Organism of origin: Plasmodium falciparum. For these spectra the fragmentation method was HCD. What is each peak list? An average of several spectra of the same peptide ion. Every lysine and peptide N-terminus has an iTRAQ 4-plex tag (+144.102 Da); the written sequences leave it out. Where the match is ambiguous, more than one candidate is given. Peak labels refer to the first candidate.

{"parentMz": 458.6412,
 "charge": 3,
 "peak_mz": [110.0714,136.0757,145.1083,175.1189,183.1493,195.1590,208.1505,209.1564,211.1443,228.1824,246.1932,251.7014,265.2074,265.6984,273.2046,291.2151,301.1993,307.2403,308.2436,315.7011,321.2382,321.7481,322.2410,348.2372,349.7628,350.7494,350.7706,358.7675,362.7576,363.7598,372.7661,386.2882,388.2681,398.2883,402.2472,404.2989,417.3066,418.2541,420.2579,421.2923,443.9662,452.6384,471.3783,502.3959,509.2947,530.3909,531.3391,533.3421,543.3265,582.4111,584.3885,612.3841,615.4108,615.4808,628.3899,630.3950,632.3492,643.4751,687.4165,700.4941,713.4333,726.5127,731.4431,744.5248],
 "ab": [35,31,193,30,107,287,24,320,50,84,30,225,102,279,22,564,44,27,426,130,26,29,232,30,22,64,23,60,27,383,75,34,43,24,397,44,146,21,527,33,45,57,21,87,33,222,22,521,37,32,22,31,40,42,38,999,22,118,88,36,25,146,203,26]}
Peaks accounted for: 291.2151 -> y1 +K, 420.2579 -> y2 +E, 533.3421 -> y3 +L, 630.3950 -> y4 +P, 315.7011 -> y4^2+, 731.4431 -> y5 +T, 417.3066 -> b1 +K, 209.1564 -> b1^2+, 530.3909 -> b2 +I, 265.6984 -> b2^2+, 643.4751 -> b3 +I, 322.2410 -> b3^2+, 744.5248 -> b4 +T, 372.7661 -> b4^2+, 421.2923 -> b5^2+ +P, 273.2046 -> y1-H2O, 402.2472 -> y2-H2O, 612.3841 -> y4-H2O, 713.4333 -> y5-H2O, 726.5127 -> b4-H2O, 363.7598 -> b4-H2O^2+, 502.3959 -> a2, 615.4808 -> a3, 452.6384 -> parent-H2O^3+, 183.1493 -> internal PL-CO, 211.1443 -> internal PL, 145.1083 -> whole tag
ID: KIITPLEK
Match confidence: 99%
Modified residues: only the fixed ones
Molecular formula: C56[13C]9H116N13[15N]3O15
Theoretical neutral mass: 1372.9019 Da
Residues the ladder does not order: none